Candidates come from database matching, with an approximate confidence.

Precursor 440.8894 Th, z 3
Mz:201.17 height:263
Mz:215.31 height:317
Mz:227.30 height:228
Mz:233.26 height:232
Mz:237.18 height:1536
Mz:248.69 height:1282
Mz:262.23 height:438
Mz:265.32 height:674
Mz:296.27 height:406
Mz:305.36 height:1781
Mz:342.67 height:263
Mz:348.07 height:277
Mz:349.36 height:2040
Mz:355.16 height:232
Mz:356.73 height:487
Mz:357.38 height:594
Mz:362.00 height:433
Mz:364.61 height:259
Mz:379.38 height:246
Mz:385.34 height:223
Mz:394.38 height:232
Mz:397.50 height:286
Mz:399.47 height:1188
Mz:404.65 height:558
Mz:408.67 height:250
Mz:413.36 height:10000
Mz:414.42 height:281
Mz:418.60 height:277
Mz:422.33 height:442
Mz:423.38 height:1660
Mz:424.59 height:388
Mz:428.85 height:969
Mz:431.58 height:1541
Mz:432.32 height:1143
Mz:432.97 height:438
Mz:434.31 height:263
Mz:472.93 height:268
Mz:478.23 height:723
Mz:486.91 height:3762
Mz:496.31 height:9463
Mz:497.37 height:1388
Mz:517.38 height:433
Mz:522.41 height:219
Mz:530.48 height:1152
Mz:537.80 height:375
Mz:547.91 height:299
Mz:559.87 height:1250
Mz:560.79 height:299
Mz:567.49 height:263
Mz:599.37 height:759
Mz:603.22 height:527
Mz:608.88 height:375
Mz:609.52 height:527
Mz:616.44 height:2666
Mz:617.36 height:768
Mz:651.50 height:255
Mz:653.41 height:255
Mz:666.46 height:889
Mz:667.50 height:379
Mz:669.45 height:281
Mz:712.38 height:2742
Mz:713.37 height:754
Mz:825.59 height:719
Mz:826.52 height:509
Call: THSSGEILFSSR - very high
Chemical formula: C56H89N17O20
Ion assignments:
262.23,y(2)
349.36,y(3)
496.31,y(4)
248.69,y(4)++
609.52,y(5)
305.36,y(5)++
599.37,b(6)
712.38,b(7)
825.59,b(8)
486.91,b(9)++
530.48,b(10)++
413.36,b(4) or b(8)++
497.37,y(4) 13C
713.37,b(7) 13C

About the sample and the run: Species in the dataset: Bathymodiolus thermophilus and Bathymodiolus azoricus. Experimental condition: material: gill tissue. Proteolysis: trypsin. Fragment masses are of low resolution, good to about 0.5 m/z.